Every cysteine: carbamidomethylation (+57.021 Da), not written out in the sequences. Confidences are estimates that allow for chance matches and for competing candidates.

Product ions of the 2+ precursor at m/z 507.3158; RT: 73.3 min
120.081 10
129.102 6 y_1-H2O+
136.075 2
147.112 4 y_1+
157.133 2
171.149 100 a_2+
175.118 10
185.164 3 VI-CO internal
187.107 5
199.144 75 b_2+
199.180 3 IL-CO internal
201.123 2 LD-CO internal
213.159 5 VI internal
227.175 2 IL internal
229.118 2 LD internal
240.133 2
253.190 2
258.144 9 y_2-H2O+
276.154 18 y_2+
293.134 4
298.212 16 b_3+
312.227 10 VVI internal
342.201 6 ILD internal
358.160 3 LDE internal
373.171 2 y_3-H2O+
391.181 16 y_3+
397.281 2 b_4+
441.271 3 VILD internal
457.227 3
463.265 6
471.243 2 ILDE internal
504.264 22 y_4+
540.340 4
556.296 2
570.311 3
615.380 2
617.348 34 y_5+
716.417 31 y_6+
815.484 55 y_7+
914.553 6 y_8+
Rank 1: VVVVILDEK
Confidence: 99%
Other possibilities: -
Formula: C47H84N10O14
Precursor mass error: +0.2 ppm
Share of listed intensity explained: 88%
Backbone bonds with an ion: 8 of 8
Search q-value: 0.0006
Source protein: Collagen alpha-6(VI) chain (COL6A6, A0A2B4SLF6)
Protein positions: 1142-1150
Organism: Stylophora pistillata

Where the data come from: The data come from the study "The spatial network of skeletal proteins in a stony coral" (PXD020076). The sample is from Stylophora pistillata. Sample conditions: material: skeleton (cleaned skeletal powder); treatment: BS3 cross-linking; extract: EDTA-insoluble skeletal organic matrix. Digestion was done with trypsin. Analysis was carried out on Q Exactive HF.